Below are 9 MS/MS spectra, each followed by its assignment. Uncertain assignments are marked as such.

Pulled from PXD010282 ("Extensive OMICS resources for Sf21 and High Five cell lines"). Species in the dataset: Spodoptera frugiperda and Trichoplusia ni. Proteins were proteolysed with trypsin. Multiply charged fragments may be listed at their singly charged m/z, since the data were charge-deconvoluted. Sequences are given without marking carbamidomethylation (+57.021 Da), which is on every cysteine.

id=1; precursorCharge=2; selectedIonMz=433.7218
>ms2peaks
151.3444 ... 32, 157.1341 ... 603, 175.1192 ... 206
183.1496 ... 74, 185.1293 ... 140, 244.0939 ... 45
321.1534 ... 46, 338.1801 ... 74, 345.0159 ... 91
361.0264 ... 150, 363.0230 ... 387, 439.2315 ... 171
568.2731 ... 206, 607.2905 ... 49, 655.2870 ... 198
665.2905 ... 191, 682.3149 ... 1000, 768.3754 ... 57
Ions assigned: 175.1192: y1; 338.1801: y2; 439.2315: y3; 568.2731: y4; 682.3149: y5; 185.1293: b2; 321.1534: y2-17; 665.2905: y5-17; 157.1341: a2; 244.0939: int(NE)
Proposed peptides: {"ALNETYR": "95%"}
Order not fixed by the main ion series: A1-L2

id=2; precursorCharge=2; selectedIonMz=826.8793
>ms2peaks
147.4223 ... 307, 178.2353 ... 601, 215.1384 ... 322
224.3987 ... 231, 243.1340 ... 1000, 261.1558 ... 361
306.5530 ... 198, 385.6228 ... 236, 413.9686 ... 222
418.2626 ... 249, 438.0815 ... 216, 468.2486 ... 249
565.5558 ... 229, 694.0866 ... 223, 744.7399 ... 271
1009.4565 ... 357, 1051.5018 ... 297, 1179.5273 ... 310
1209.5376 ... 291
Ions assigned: 261.1558: y2; 243.1340: b2; 215.1384: a2
Proposed peptides: {"IEEPAM[Oxidation]M[Oxidation]AETKENK": "30%"}

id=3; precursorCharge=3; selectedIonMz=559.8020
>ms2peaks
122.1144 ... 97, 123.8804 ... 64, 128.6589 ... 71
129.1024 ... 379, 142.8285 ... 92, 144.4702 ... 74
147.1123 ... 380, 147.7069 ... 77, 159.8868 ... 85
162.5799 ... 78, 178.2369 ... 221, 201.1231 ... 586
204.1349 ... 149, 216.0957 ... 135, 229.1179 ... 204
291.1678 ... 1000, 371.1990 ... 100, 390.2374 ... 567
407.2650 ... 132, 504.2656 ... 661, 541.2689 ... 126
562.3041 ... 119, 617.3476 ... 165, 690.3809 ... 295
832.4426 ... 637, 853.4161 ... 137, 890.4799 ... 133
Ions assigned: no assignments
Proposed peptides: unassigned

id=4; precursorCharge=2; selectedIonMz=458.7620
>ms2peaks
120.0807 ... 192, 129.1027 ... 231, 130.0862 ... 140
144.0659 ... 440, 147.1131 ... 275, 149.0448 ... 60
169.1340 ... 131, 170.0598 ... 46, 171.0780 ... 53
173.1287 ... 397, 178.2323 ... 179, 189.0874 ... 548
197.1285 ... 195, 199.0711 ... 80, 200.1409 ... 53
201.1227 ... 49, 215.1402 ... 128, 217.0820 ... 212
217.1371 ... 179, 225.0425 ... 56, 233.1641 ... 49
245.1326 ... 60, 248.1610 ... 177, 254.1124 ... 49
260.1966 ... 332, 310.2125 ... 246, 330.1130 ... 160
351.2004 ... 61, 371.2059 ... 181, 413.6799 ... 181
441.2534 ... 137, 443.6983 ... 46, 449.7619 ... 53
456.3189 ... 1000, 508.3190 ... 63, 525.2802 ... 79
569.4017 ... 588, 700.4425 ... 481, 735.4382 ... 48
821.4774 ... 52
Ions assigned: 147.1131: y1; 260.1966: y2; 456.3189: y4; 569.4017: y5; 700.4425: y6; 217.0820: b2; 129.1027: y1-18; 130.0862: y1-17; 199.0711: b2-18; 330.1130: b3-18; 189.0874: a2; 449.7619: parent-18^2+; 169.1340: int(PV-28); 197.1285: int(PV); 217.1371: int(ML-28); 245.1326: int(ML); 310.2125: int(LPV); 441.2534: int(MLPV)
Proposed peptides: {"DTMLPVLK": "90%"}
Order not fixed by the main ion series: D1-T2, P5-V6

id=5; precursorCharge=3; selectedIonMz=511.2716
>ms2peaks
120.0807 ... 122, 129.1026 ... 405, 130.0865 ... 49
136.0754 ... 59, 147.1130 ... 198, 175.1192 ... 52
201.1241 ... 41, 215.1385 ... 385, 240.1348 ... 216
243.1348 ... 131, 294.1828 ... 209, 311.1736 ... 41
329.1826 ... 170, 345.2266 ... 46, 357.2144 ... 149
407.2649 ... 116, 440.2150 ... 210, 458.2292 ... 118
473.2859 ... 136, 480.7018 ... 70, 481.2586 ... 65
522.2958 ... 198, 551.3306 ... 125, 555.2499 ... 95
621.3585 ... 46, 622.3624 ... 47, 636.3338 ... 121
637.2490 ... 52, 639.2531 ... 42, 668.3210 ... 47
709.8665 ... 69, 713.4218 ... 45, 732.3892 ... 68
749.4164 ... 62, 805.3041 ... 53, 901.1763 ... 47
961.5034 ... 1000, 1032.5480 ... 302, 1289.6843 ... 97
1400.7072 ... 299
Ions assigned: 147.1130: y1; 294.1828: y2; 407.2649: y3; 522.2958: y4; 621.3585: y5; 749.4164: y6; 961.5034: y8; 481.2586: y8^2+; 1032.5480: y9; 1289.6843: y11; 709.8665: y12^2+; 243.1348: b2; 129.1026: y1-18; 130.0865: y1-17; 732.3892: y6-17; 636.3338: y11-18^2+; 1400.7072: y12-18; 215.1385: a2; 311.1736: int(EKA-18); 329.1826: int(EKA); 440.2150: int(PDQV); 458.2292: int(EEKA); 120.0807: imm(F)
Proposed peptides: {"LEEKAPDQVDIFK": "95%"}
Order not fixed by the main ion series: E3-K4, P6-D7

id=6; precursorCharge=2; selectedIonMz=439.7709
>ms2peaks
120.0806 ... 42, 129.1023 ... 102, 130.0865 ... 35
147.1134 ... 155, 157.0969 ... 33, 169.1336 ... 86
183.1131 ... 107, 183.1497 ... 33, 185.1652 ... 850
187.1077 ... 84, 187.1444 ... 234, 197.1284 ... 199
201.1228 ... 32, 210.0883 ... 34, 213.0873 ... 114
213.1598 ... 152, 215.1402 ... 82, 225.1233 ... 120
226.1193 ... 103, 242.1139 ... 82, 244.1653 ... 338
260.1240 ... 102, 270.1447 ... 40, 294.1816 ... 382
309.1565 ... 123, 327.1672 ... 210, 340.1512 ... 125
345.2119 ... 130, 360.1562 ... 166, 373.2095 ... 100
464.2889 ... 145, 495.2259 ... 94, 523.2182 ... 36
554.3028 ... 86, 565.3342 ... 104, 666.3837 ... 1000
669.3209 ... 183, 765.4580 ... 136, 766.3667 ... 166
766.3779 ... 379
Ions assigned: 147.1134: y1; 294.1816: y2; 464.2889: y4; 565.3342: y5; 666.3837: y6; 765.4580: y7; 213.1598: b2; 129.1023: y1-18; 130.0865: y1-17; 185.1652: a2; 183.1131: int(VT-18); 201.1228: int(VT); 242.1139: int(TTG-18); 260.1240: int(TTG); 373.2095: int(TTGI); 120.0806: imm(F)
Proposed peptides: {"LVTTGIFK": "95%"}
Order not fixed by the main ion series: G5-I6

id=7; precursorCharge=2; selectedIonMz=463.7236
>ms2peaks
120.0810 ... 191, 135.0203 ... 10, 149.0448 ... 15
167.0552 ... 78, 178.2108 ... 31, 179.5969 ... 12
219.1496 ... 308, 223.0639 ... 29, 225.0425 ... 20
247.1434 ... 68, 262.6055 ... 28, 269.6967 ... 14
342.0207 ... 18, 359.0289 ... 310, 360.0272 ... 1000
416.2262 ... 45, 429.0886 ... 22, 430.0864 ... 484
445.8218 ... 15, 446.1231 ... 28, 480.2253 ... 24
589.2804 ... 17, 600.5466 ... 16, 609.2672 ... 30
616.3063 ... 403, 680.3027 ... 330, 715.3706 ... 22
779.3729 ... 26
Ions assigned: 480.2253: y4; 609.2672: y5; 680.3027: y6; 779.3729: y7; 247.1434: b2; 416.2262: y4-64; 616.3063: y6-64; 715.3706: y7-64; 219.1496: a2; 120.0810: imm(F)
Proposed peptides: {"FVAESM[Oxidation]AR": "80%"}

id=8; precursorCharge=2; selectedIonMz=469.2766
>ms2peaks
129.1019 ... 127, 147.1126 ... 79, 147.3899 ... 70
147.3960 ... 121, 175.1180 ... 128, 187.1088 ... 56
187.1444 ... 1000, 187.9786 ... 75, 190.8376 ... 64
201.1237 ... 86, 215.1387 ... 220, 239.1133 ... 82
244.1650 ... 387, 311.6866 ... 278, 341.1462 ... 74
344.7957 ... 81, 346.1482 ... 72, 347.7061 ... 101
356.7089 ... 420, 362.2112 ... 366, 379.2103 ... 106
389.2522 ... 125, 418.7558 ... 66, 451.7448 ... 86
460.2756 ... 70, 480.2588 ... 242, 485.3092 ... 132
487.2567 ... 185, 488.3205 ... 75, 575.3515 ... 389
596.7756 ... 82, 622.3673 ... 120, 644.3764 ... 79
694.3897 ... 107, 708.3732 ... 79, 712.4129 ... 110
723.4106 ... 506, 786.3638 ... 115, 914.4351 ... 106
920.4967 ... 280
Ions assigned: 147.1126: y1; 244.1650: y2; 485.3092: y4; 622.3673: y5; 311.6866: y5^2+; 723.4106: y6; 362.2112: y6^2+; 418.7558: y7^2+; 215.1387: b2; 694.3897: b6; 129.1019: y1-18; 187.1444: a2; 460.2756: parent-18^2+; 239.1133: int(TH); 379.2103: int(HLQ); 480.2588: int(THLQ)
Proposed peptides: {"TLTHLQPK": "90%"}
Order not fixed by the main ion series: L5-Q6

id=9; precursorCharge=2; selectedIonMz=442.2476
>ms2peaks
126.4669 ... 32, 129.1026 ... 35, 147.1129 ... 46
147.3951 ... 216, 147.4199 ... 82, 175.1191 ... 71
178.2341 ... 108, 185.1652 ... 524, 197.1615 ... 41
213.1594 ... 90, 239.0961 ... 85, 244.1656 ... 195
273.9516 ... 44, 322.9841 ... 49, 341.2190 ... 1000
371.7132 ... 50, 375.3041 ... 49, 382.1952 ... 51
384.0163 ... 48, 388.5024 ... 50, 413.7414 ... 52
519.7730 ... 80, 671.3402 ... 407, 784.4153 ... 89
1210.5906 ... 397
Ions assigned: 147.1129: y1; 244.1656: y2; 341.2190: y3; 671.3402: y6; 784.4153: y7; 213.1594: b2; 129.1026: y1-18; 185.1652: a2
Proposed peptides: {"VINTDPPK": "85%"}
Order not fixed by the main ion series: N3-D5